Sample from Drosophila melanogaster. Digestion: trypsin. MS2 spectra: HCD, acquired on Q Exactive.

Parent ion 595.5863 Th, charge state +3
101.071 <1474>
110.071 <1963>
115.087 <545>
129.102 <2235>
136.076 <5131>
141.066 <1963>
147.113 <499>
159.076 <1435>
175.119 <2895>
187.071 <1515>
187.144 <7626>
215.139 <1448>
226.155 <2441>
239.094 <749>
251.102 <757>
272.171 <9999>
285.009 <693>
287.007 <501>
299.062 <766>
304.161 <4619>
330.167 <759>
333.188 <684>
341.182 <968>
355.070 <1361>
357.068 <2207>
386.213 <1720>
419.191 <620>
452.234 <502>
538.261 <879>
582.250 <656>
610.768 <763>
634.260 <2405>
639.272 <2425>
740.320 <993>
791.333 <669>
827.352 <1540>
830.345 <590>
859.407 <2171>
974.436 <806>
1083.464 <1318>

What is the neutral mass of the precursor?
It is 1783.737 Da, since (m/z − 1.00728) × 3 gives that value.

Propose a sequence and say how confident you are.
ADYSQHGAQSTGYDER
Confidence: 99%
Other possibilities: -

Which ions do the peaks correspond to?
101.071 = imm. Q, 110.071 = imm. H, 136.076 = imm. Y, 159.076 = a2, 175.119 = y1, 187.071 = b2, 304.161 = y2, 419.191 = y3, 582.250 = y4, 610.768 = y11(2+), 639.272 = y5, 740.320 = y6, 791.333 = y14-NH3(2+), 827.352 = y7, 830.345 = b8, 1083.464 = y10

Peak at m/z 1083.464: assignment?
mz=1083.464; ion=y10; description=the last 10 residues (GAQSTGYDER), charge 1+